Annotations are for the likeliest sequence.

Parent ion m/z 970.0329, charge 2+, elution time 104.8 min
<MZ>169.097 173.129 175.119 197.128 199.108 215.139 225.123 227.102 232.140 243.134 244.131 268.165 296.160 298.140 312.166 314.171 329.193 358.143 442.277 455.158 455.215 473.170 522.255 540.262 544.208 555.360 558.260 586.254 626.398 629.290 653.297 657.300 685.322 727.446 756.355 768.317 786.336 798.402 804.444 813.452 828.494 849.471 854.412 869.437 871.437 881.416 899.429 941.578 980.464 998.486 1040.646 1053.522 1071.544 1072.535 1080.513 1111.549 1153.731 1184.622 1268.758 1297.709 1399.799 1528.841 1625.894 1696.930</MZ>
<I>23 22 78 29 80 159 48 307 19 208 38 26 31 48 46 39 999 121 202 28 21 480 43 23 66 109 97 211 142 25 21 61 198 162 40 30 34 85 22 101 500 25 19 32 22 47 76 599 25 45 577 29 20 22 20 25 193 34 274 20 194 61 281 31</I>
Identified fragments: 175.119 [y1 +R], 232.140 [y2 +G], 329.193 [y3 +P], 442.277 [y4 +I], 555.360 [y5 +L], 626.398 [y6 +A], 727.446 [y7 +T], 828.494 [y8 +T], 941.578 [y9 +I], 1040.646 [y10 +V], 1153.731 [y11 +I], 1268.758 [y12 +D], 1399.799 [y13 +M], 1528.841 [y14 +E], 1625.894 [y15 +P], 813.452 [y15²⁺], 1696.930 [y16 +A], 243.134 [b2 +EL], 314.171 [b3 +A], 540.262 [b5 +PE], 786.336 [b7 +MD], 998.486 [b9 +IV], 312.166 [y3-NH3], 804.444 [y15-H2O²⁺], 225.123 [b2-H2O], 296.160 [b3-H2O], 522.255 [b5-H2O], 653.297 [b6-H2O], 768.317 [b7-H2O], 215.139 [a2], 169.097 [int AP], 199.108 [int PE-CO], 227.102 [int PE], 268.165 [int IPG], 298.140 [int APE], 358.143 [int PEM], 473.170 [int PEMD], 586.254 [int PEMDI], 685.322 [int PEMDIV]
Hits:
#1 ELAPEMDIVITTALIPGR (very strong, 99%)
Mass error: +0.8 ppm
Share of listed intensity explained: 88%
Bonds covered: 16 of 17
Species: Paracoccus denitrificans
Precursor neutral mass: 1938.051 Da
Residues the ladder does not order: E1-L2

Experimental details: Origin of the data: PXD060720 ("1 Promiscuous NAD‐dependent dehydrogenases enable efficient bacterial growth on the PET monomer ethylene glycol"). organism=Paracoccus denitrificans SD1. The sample: material: cells. Digestion protease: trypsin. MS2 spectra: HCD, acquired on Orbitrap Exploris 480.